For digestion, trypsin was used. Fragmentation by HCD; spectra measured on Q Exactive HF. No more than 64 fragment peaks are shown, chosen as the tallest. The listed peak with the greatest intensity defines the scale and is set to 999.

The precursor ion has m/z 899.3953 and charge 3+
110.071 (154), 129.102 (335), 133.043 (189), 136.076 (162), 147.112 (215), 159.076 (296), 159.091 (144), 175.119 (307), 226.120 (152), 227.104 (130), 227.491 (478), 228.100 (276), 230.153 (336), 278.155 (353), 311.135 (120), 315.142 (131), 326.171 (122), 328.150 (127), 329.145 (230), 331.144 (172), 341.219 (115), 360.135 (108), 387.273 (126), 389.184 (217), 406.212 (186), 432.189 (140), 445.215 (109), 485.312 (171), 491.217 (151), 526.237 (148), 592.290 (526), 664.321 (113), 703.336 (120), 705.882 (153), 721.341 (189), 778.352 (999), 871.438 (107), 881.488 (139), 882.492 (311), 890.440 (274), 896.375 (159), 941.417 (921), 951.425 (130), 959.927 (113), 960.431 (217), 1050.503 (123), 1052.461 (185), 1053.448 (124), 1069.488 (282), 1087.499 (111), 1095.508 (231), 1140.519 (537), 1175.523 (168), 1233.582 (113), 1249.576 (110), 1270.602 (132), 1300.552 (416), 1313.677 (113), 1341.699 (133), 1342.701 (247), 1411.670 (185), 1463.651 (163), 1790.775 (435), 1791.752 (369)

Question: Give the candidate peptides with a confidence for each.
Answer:
* ASSTC(cam)GLTKPETYC(cam)AQYGEWQMK 99%

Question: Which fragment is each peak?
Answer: y1 at 147.11, y2 at 278.16, y3 at 406.21, y4 at 592.29, y5 at 721.34, y7 at 941.42, y8 at 1069.49, y9 at 1140.52, y10 at 1300.55, y14 at 1790.78, y18 2+ at 1095.51, y19 2+ at 1175.52, b2 at 159.08, b8 at 778.35, b12 at 1233.58, b17 2+ at 959.93, y1-H2O at 129.10, y3-NH3 at 389.18, y5-H2O at 703.34, y8-NH3 at 1052.46, y8-H2O 2+ at 526.24, b3-H2O at 228.10, b4-H2O at 329.15, b9-NH3 2+ at 445.22, b17-NH3 2+ at 951.43, int. PE at 227.10, int. TK at 230.15, int. PET at 328.15, int. C(cam)GL at 331.14, int. C(cam)AQ at 360.14, int. PETY at 491.22, imm(C(cam)) at 133.04, imm(Y) at 136.08, imm(W) at 159.09, b17 2+ isotope at 960.43

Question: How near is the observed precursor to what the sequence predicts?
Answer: With a calculated m/z of 899.3978, the error comes to -2.8 ppm.

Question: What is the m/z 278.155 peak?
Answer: The ion y2 accounts for m/z 278.155: the last 2 residues (MK), charge 1+.

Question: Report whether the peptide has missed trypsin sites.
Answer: No.